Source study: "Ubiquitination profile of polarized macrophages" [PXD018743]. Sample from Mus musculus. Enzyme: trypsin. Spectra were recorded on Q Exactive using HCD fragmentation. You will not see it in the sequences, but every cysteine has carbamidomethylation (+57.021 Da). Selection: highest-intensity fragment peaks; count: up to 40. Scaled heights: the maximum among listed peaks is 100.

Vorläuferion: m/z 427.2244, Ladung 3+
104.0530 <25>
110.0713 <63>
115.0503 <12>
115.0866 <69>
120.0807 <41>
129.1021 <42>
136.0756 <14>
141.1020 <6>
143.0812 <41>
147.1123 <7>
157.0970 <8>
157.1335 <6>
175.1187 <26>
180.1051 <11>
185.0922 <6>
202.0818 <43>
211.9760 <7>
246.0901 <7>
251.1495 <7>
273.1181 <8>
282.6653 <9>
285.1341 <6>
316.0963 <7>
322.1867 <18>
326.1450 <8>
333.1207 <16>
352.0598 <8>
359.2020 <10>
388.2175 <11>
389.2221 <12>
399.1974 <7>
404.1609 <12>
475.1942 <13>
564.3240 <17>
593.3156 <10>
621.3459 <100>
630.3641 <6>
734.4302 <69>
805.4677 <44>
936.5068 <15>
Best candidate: AASNMALGK[GG]FR
How sure: high
Mods: a diglycine remnant of ubiquitin on K9
Mass error: +0.8 ppm
Explained intensity: 70%
Bonds covered: 8 of 10
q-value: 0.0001
From protein: Serine/threonine-protein phosphatase 5 (Ppp5c, Q60676)
Residues: 103-113
Taxon: Mus musculus
Order not fixed by the main ion series: S3-N4
Ions assigned:
- 621.35: y4
- 115.09: a2
- 734.43: y5
- 805.47: y6
- 202.08: int SN
- 120.08: immonium F
- 143.08: b2
- 175.12: y1
- 104.05: immonium M
- 322.19: y2
- 564.32: y3
- 333.12: int SNM
- 936.51: y7
- 475.19: b5
- 404.16: int ASNM
- 359.20: y5-NH3²⁺
- 282.67: y3²⁺
- 326.15: b4-H2O
- 273.12: int ASN
- 246.09: int NM